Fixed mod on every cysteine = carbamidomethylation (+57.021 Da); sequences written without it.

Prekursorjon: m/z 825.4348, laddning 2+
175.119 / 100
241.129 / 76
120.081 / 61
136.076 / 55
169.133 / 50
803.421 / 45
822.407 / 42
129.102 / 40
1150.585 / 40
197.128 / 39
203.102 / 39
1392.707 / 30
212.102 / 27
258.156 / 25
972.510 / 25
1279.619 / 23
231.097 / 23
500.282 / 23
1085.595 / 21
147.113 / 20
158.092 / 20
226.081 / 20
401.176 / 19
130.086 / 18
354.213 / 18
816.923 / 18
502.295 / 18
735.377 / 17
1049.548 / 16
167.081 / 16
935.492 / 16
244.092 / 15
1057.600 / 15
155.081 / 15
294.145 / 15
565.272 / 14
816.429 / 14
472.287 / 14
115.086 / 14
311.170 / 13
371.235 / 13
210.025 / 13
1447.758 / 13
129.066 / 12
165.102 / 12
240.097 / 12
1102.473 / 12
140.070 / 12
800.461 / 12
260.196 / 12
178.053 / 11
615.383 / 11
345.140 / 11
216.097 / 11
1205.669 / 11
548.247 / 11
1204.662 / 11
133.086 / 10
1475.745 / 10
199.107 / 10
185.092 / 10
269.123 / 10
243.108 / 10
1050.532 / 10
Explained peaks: y1 +R 175.12; y4 +FNE 565.27; y6 +GL 735.38; y7 +S 822.41; y8 +L 935.49; y10 +TN 1150.59; y11 +E 1279.62; y12 +L 1392.71; b2 +TR 258.16; b4 +LE 500.28; b9 972.51; b10 +L 1085.60; b13 +FNE 1475.75; y1-17 158.09; y3-17 401.18; y4-17 548.25; b2-17 241.13; b3-17 354.21; a4 472.29; a10 1057.60; a13 1447.76; parent-18(2+) 816.43; parent-17(2+) 816.92; int(ET-28) 203.10; int(TN) 216.10; int(NE-18) 226.08; int(ET) 231.10; int(NE) 244.09; int(ETN) 345.14; Imm-F 120.08
Ranked matches:
1. TRLETNLSGLFNER - 0.99
Modifications: none; Chemical formula: C70H116N22O24; Precursor error: +1.1 ppm; Cleavages seen: 9 of 13; Precursor neutral mass: 1648.855 Da

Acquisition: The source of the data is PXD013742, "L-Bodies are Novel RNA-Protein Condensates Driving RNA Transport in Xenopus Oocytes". The biological material was derived from Xenopus laevis. Experimental condition: material: oocyte lysate, cross-linked, size-exclusion void-volume fractions; time: stage II oocyte. The protease used was trypsin. Spectra from Q Exactive.